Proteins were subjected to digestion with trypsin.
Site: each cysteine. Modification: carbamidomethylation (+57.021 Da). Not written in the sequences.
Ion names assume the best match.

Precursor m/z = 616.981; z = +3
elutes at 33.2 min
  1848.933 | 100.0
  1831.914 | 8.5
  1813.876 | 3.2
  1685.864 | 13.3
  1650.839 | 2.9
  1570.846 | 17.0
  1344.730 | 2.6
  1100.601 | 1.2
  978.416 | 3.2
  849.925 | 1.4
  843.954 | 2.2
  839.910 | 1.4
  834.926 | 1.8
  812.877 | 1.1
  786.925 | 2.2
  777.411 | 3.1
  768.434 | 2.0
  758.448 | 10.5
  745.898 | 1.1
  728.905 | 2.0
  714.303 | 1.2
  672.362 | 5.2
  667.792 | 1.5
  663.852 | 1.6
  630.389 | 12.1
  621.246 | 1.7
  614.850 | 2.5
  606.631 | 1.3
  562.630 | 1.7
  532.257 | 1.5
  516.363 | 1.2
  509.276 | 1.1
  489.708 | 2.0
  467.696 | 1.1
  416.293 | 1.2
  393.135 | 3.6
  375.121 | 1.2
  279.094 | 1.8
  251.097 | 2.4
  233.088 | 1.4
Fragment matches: 416.293 = y(3) +LRK | 630.389 = y(5) +DV | 758.448 = y(6) +Q | 1100.601 = y(9) +DNI | 614.850 = y(10)(2+) +K | 672.362 = y(11)(2+) +D | 728.905 = y(12)(2+) +L | 1570.846 = y(13) +N | 1685.864 = y(14) +D | 562.630 = y(14)(3+) | 279.094 = b(2) +YD | 393.135 = b(3) +N | 621.246 = b(5) +LD | 978.416 = b(8) +KDN | 489.708 = b(8)(2+) | 667.792 = b(11)(2+) +IQD | 663.852 = y(11)-NH3(2+) | 777.411 = y(13)-NH3(2+) | 834.926 = y(14)-NH3(2+) | 251.097 = a(2) | 1848.933 = precursor
Interpretation: YDNLDKDNIQDVLRK
Conf.: high
Calculated monoisotopic mass: 1847.9377 Da; Cleavages seen: 11 of 14; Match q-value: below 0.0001; Precursor neutral mass: 1847.921 Da